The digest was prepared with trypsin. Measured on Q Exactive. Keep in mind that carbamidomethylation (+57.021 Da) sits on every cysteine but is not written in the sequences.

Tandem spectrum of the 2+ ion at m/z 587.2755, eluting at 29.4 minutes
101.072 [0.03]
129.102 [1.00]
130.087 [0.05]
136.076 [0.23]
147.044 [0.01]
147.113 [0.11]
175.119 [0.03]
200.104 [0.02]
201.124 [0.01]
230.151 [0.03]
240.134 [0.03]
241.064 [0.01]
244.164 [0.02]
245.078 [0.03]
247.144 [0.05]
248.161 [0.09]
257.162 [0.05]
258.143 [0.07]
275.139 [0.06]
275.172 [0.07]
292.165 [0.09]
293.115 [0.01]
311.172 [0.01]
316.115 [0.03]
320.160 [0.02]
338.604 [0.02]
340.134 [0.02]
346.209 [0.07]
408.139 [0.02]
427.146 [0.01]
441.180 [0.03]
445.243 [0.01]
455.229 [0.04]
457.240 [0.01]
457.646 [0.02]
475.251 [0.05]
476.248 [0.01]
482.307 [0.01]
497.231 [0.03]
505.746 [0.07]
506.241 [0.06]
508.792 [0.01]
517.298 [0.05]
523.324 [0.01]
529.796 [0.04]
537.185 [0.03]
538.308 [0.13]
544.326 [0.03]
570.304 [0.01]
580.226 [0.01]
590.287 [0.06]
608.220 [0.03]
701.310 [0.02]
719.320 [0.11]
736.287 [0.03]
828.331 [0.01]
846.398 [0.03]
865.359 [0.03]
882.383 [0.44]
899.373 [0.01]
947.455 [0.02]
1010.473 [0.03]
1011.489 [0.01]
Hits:
* YKYEDEAQK (0.99)
Mods: none | Chemical formula: C52H76N12O19 | Calculated mass: 1172.5350 Da | Explained intensity: 76% | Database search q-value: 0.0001 | Order not fixed by the main ion series: none
Ion assignments:
129.102,y1-H2O
882.383,y7
136.076,immonium Y
147.113,y1
719.320,y6
292.165,b2
505.746,y8²⁺
275.172,y2
258.143,y2-NH3
346.209,y3
275.139,b2-NH3
590.287,y5
475.251,y4
257.162,y2-H2O
130.087,y1-NH3
455.229,b3
865.359,y7-NH3
497.231,y8-NH3²⁺
316.115,internal DEA
101.072,immonium Q
441.180,b7-H2O²⁺
245.078,internal ED
1010.473,y8
537.185,internal YEDE
200.104,internal AQ
408.139,internal YED
701.310,y6-H2O
293.115,internal YE
899.373,b7
457.240,y4-H2O
828.331,b6